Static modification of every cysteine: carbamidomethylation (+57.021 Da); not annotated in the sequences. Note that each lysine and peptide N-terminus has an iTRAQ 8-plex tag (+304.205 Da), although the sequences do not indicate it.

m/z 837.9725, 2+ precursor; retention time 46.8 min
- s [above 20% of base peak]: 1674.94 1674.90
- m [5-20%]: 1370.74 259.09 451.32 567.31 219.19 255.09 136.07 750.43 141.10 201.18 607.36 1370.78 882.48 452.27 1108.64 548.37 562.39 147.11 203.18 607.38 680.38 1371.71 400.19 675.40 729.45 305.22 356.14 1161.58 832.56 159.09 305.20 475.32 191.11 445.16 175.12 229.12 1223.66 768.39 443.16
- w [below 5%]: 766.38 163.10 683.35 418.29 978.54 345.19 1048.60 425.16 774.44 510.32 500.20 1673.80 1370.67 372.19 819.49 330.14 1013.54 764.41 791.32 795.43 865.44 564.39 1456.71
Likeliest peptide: FDIISLTGSYVR
Confidence: 0.90
Lower-ranked matches: none
PTMs: only the fixed ones; Formula: C70[13C]7H123N18[15N]O22; Share of listed intensity explained: 32%; Cleavages seen: 5 of 11; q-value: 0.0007; Precursor neutral mass: 1673.930 Da; Order taken from the database: L6-V11
Peak annotations: y1+ 175.12 | y7+ 795.43 | y8+ 882.48 | y10+ 1108.64 | y11+ 1223.66 | b1+ 452.27 | b2+ 567.31 | y8-NH3+ 865.44 | y9-NH3+ 978.54 | precursor+ 1674.94 | Imm-Y 136.07 | intact tag 305.22

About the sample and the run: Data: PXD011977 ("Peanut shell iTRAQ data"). The origin of the sample is Arachis hypogaea. Sample details: run type: fraction series; material: shell; extract: high-pH reversed-phase peptide fraction; itraq channels: mixed treatment conditions. Digestion: trypsin. Instrument | TripleTOF 5600.